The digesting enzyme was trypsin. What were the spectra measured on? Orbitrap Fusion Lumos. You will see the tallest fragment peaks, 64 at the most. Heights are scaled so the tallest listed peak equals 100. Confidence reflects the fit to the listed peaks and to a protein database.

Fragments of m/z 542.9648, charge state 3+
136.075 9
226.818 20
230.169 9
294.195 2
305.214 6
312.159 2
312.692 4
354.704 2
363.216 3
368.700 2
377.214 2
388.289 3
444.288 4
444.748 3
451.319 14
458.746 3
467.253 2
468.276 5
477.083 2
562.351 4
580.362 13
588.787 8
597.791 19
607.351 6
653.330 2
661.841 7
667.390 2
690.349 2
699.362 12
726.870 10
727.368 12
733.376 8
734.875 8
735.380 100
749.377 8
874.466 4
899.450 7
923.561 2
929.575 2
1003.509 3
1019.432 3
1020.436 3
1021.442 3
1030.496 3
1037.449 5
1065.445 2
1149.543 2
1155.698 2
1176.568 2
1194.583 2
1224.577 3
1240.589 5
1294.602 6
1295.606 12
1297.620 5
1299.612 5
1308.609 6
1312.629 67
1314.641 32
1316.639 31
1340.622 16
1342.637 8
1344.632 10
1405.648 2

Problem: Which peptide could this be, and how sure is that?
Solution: (tmtpro)-YREYMEK(tmtpro) (0.99)

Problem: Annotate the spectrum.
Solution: 136.075 Imm-Y, 305.214 cleaved tag, 312.692 b2^2+, 368.700 b3-NH3^2+, 377.214 b3^2+, 451.319 y1, 458.746 b4^2+, 468.276 b1, 562.351 y2-H2O, 580.362 y2, 588.787 b6^2+, 607.351 b2-NH3, 874.466 y4, 899.450 b4-NH3, 1003.509 y5, 1030.496 b5-NH3, 1176.568 b6

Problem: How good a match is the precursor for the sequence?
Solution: We calculate m/z 542.9650, so the error is -0.4 ppm.

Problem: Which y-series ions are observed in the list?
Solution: y1, y2, y4 and y5.

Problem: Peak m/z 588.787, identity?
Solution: Peak m/z 588.787 -> b6^2+: the first 6 residues (YREYME), charge 2+.

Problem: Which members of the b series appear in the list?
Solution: b1, b2, b3, b4 and b6.